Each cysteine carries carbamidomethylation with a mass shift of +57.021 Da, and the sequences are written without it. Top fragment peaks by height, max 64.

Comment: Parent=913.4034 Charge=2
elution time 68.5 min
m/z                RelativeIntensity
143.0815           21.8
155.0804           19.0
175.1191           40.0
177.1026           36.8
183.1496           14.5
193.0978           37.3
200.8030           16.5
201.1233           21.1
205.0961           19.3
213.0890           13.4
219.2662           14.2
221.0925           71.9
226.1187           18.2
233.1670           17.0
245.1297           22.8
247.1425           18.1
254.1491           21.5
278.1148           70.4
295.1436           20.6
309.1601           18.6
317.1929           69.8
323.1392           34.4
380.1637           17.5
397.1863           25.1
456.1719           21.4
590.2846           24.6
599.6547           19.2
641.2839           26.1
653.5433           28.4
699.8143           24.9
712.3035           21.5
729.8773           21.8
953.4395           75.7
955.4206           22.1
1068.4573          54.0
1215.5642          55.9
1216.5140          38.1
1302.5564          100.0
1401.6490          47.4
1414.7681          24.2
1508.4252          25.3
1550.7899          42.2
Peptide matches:
1. GYGFVSFDSFEASDAAR - 99%
Modifications: none | Monoisotopic mass: 1824.7955 Da | Mass error: -1.8 ppm | Cleavages seen: 9 of 16 | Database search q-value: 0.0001 | Protein: Spliceosome-associated protein 49 (MMYC01_205356, A0A175W286) | Organism: Madurella mycetomatis | Measured neutral mass: 1824.792 Da | Order not shown by the fragments: G1-Y2, S6-F7, S9-E11, A12-D14
Annotated peaks:
y_1: 175.1191
y_3: 317.1929
y_6: 590.2846
y_9: 953.4395
y_10: 1068.4573
y_12: 1302.5564
y_13: 1401.6490
b_2: 221.0925
b_3: 278.1148
a_2: 193.0978
int AA: 143.0815
int GF-28: 177.1026
int GF: 205.0961
int FV: 247.1425

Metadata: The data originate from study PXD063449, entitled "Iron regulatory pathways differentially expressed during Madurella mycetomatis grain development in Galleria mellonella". Sample organism: Madurella mycetomatis. The digesting enzyme was trypsin. MS2 spectra: HCD, acquired on Q Exactive.